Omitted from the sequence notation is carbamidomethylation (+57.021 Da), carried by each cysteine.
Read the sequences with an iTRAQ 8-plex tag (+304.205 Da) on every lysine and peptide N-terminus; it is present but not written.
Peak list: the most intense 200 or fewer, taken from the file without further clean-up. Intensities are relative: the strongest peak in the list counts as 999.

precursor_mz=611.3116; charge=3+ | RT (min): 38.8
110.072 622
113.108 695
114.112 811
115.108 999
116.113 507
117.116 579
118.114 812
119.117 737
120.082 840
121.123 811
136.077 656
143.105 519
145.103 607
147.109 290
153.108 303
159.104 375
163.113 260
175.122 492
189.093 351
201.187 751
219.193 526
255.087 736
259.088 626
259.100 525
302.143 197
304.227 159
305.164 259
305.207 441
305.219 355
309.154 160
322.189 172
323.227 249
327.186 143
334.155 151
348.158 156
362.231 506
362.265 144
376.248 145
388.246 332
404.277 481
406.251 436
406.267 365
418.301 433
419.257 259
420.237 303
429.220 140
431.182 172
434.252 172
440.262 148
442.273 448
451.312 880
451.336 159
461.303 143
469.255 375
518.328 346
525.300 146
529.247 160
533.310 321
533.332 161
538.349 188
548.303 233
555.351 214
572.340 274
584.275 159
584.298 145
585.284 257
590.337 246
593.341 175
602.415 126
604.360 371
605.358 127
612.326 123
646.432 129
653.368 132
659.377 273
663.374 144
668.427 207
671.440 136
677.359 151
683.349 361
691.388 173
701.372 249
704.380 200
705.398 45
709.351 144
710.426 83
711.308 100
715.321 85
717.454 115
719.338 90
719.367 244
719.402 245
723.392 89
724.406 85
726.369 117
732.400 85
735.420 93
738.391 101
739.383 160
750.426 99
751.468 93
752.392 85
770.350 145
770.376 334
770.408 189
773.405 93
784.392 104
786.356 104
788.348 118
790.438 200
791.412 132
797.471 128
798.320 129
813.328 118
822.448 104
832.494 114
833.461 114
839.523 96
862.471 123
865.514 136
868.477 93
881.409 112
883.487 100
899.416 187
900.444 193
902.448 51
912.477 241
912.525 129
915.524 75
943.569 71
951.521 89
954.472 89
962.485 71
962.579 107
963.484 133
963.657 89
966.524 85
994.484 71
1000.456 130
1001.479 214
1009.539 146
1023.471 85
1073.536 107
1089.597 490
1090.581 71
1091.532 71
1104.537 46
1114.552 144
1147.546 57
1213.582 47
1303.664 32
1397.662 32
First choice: TPSELTESVDFFR - 90%
Formula: C75[13C]7H126N19[15N]O27
Intensity explained: 24%
Backbone bonds with an ion: 10 of 12
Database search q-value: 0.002
Measured neutral mass: 1830.913 Da
Labelled peaks: reporter ion (113.108), reporter ion (114.112), reporter ion (115.108), reporter ion (116.113), reporter ion (117.116), reporter ion (118.114), reporter ion (119.117), y_1+ (175.122), y_2-NH3+ (305.164), y_2+ (322.189), b_1+ (406.267), y_3+ (469.255), b_3-H2O+ (572.340), y_4+ (584.275), b_3+ (590.337), y_5+ (683.349), b_4-H2O+ (701.372), y_6+ (770.376), y_7-H2O+ (881.409), y_7+ (899.416), y_8+ (1000.456)

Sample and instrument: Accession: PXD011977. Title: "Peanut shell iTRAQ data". Source species: Arachis hypogaea. Sample details: run type: fraction series; material: shell; extract: high-pH reversed-phase peptide fraction; itraq channels: mixed treatment conditions. Digest: trypsin. The spectra were recorded on TripleTOF 5600.